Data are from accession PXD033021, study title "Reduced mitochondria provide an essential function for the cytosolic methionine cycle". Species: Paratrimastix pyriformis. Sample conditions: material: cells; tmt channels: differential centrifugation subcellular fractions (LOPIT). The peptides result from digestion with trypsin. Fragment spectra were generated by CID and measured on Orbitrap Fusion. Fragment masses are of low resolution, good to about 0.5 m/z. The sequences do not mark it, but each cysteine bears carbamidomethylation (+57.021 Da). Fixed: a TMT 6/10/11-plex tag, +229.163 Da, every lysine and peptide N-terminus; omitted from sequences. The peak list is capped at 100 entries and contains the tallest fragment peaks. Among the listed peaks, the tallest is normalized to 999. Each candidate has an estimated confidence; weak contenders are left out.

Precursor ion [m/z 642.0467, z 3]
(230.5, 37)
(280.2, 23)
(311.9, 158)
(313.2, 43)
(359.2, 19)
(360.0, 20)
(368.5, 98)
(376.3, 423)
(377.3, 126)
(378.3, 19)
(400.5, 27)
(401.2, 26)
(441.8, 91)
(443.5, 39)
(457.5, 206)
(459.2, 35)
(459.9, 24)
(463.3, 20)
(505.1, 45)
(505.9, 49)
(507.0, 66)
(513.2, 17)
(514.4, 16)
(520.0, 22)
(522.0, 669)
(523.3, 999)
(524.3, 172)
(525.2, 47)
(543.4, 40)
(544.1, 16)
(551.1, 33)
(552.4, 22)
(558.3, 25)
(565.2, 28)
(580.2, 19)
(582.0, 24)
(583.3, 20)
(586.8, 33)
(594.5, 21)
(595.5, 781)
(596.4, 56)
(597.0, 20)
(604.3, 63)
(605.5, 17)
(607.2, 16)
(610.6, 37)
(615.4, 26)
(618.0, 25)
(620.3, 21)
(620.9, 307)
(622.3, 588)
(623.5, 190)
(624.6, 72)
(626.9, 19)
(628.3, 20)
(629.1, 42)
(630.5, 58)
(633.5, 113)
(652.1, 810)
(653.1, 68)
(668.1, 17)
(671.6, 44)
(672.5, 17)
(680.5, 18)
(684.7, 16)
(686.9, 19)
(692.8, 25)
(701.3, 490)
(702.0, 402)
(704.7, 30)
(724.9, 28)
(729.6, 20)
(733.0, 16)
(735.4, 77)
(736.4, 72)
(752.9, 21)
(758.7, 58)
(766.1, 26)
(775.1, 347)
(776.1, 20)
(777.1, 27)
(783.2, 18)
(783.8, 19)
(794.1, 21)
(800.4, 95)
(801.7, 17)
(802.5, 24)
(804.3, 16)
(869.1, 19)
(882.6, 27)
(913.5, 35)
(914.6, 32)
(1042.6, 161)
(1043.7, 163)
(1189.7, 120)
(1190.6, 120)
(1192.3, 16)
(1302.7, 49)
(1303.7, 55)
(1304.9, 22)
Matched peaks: [(523.3, "y2"), (652.1, "b9 2+"), (595.5, "b8 2+"), (522.0, "b7 2+"), (622.3, "y3"), (701.3, "b10 2+"), (376.3, "y1"), (775.1, "b11 2+"), (457.5, "b6 2+"), (623.5, "y3 iso1"), (524.3, "y2 iso1"), (1042.6, "b7"), (311.9, "y3 2+"), (377.3, "y1 iso1"), (1189.7, "b8"), (368.5, "y4 2+"), (800.4, "b5"), (441.8, "y5 2+"), (735.4, "y4"), (604.3, "y3-H2O"), (1302.7, "b9"), (543.4, "b3"), (913.5, "b6"), (882.6, "y5")]
Potential peptides:
* LSLQEIEFLVM[Oxidation]K: very high
Molecular formula: C83[13C]8H152N16[15N]2O24S
Calculated monoisotopic mass: 1923.1157 Da
Error: +1.4 ppm
Intensity explained: 68%
Measured neutral mass: 1923.118 Da
Order taken from the database: L1-L3, Q4-E5